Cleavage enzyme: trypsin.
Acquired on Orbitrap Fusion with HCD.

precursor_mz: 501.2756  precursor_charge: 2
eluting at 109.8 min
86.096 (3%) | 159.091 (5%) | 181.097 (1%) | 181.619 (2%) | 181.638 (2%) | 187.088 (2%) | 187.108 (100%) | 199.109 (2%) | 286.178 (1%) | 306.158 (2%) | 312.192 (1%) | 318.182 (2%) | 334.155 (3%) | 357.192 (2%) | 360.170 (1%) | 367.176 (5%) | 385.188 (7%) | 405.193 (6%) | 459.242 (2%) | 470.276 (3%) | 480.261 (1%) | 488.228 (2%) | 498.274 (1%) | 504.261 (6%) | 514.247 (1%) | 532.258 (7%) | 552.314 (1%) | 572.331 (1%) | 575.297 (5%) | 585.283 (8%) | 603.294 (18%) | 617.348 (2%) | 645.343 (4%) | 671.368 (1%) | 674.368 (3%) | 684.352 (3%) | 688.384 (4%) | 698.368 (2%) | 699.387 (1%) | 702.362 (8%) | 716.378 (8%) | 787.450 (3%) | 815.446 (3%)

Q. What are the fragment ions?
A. imm(L/I) at 86.096, imm(W) at 159.091, internal-PT-H2O at 181.097, y2 at 187.108, internal-PT at 199.109, y3 at 286.178, b3 at 312.192, internal-FAV at 318.182, internal-WF at 334.155, internal-PTW-H2O at 367.176, internal-PTW at 385.188, internal-WFA at 405.193, a4 at 470.276, b4-H2O at 480.261, b4 at 498.274, internal-WFAV at 504.261, internal-PTWF at 532.258, internal-PTWFA at 603.294, a5 at 617.348, b5 at 645.343, a6 at 688.384, b6-H2O at 698.368, internal-PTWFAV at 702.362, b6 at 716.378, a7 at 787.450, b7 at 815.446

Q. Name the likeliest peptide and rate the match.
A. IPTWFAVPA
Probability correct: 0.99